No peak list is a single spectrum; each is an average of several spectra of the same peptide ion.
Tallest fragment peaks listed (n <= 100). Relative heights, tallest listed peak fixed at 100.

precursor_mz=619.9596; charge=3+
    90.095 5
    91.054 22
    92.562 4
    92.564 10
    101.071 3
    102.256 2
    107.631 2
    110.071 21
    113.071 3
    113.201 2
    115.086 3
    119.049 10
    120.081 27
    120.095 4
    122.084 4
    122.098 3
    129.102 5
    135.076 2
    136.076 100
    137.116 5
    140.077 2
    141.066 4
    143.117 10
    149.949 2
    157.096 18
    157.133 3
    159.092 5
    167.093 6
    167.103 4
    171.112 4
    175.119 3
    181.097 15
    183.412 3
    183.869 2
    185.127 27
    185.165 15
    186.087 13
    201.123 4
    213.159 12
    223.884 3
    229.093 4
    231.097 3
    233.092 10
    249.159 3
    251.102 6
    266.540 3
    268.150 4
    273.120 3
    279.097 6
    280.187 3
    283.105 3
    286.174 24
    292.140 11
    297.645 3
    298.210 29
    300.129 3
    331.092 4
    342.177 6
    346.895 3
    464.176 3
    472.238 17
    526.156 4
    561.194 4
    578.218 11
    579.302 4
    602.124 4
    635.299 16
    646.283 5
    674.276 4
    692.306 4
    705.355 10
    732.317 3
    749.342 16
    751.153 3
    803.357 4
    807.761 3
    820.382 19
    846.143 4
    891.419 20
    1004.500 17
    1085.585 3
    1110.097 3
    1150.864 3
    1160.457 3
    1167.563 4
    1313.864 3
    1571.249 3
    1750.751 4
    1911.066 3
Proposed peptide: YDANNIYLAANYGETR[Label:13C(6)15N(4)] 0.99
PTMs: a heavy SILAC label on R16
Chemical formula: C75[13C]6H118N18[15N]4O28
Calculated monoisotopic mass: 1856.8569 Da
What each peak is: y1+ (185.127) | y2+ (286.174) | y4+ (472.238) | y5+ (635.299) | y6+ (749.342) | y7+ (820.382) | y8+ (891.419) | y9+ (1004.500) | y10+ (1167.563) | b2+ (279.097) | b4+ (464.176) | b5+ (578.218) | y2-NH3++ (135.076) | y6-NH3+ (732.317) | y7-NH3+ (803.357) | b5-NH3+ (561.194) | b6-NH3+ (674.276) | a2+ (251.102) | internal AN (186.087) | internal NN (229.093) | internal ET (231.097) | internal ANN (300.129) | internal NNI (342.177) | immonium Y (136.076)

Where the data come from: Taxonomy: Escherichia coli. Fragmentation mode: HCD.